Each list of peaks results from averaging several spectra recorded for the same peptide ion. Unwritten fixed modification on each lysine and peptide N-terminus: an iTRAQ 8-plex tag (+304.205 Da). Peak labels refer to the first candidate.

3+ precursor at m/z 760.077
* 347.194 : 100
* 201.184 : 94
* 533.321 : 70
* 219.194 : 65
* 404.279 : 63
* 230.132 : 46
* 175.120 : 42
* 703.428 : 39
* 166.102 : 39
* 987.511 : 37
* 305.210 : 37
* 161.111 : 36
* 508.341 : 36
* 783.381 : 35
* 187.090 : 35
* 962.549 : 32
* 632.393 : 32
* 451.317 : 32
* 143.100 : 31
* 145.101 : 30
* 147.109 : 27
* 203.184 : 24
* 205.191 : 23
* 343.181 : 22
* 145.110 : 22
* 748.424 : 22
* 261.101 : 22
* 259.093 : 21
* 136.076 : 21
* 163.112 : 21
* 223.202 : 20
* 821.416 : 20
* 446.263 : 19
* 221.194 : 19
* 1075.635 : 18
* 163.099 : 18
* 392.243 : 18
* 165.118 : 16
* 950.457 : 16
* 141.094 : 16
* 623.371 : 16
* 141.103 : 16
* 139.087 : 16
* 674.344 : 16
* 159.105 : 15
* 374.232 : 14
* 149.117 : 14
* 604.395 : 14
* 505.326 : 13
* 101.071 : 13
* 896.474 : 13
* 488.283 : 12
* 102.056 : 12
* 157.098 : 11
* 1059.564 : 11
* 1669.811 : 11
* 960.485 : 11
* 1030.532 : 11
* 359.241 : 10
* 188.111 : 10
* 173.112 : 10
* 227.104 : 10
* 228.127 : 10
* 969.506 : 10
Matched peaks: {"175.120": "y1 +R", "359.241": "y3 +IA", "488.283": "y4 +E", "674.344": "y6 +GE", "821.416": "y7 +F", "950.457": "y8 +E", "748.424": "y10²⁺ +IK", "392.243": "b1 +S", "783.381": "b4 +FED", "896.474": "b5 +I", "960.485": "b11²⁺", "102.056": "E immonium", "305.210": "tag ion"}
First choice: SFEDIKEFGEEIAR, probability 0.90
Explained intensity: 16% | Order taken from the database: F2-D4, G9-E10, I12-A13

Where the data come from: The specimen is from Escherichia coli. Fragmentation by HCD.